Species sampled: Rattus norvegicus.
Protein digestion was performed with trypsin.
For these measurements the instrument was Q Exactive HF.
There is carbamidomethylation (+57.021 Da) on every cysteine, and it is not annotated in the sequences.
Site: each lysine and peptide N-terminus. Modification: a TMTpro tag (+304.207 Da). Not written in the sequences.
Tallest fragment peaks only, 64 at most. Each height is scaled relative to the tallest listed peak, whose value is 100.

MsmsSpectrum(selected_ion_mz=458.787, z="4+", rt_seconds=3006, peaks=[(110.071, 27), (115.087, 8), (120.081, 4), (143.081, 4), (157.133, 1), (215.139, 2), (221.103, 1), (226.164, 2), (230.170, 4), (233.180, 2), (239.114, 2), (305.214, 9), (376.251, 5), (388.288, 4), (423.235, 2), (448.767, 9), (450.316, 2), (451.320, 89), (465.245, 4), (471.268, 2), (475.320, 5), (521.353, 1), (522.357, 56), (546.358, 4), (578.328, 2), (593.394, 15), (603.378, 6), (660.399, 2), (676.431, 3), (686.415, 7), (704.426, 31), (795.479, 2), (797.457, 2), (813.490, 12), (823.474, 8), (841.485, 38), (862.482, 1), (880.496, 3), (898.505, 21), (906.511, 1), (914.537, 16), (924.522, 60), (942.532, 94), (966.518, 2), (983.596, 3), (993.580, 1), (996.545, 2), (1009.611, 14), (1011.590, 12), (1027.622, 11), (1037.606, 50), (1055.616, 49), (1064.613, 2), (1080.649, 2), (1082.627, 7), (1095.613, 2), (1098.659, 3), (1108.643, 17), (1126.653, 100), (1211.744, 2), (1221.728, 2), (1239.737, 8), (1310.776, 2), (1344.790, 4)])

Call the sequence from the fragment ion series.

The precursor's neutral mass is 1831.119 Da, given m/z 458.787 and charge 4+.

y ladder, read from the C-terminal end, beginning with water plus a proton (19.018):
y1 451.320: +432.302 = K(+304.21)
y2 522.357: +71.037 = A
y3 593.394: +71.037 = A
Step from the final y ion to the whole peptide (MH+): 1238.73 = a gap (residues unknown)

b series, N-terminal end first, starting from the mass of a proton (1.007):
b1 376.251: +375.244 = A with the terminal +304.21
b2 475.320: +99.069 = V
b3 546.358: +71.038 = A
b4 603.378: +57.020 = G
b5 704.426: +101.048 = T
b6 841.485: +137.059 = H
b7 942.532: +101.047 = T
b8 1055.616: +113.084 = L/I
b9 1126.653: +71.037 = A
b10 1239.737: +113.084 = L/I
b11 1310.776: +71.039 = A
Subtract the last b ion from the whole peptide (MH+, less water): 503.34 = a gap that could be A + K(+304.21)

Sequence matched: AVAGTHTLALAAK (theoretical mass 1831.118 Da). The steps do not tell L from I, so the letters chosen there are not shown by the ladders.

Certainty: firm, 99%
Annotated peaks: imm(H) at 110.07, int. AA-CO at 115.09, int. AA at 143.08, int. TL at 215.14, int. TH-H2O at 221.10, y1^2+ at 226.16, int. TH at 239.11, whole tag at 305.21, b1 at 376.25, int. HTLA at 423.24, y1 at 451.32, b2 at 475.32, y2 at 522.36, b3 at 546.36, y3 at 593.39, b4 at 603.38, a5 at 676.43, b5-H2O at 686.42, b5 at 704.43, a6 at 813.49, b6-H2O at 823.47, b6 at 841.49, a7 at 914.54, b7-H2O at 924.52, b7 at 942.53, a8 at 1027.62, b8-H2O at 1037.61, b8 at 1055.62, a9 at 1098.66, b9-H2O at 1108.64, b9 at 1126.65, y9-H2O at 1211.74, b10-H2O at 1221.73, b10 at 1239.74, b11 at 1310.78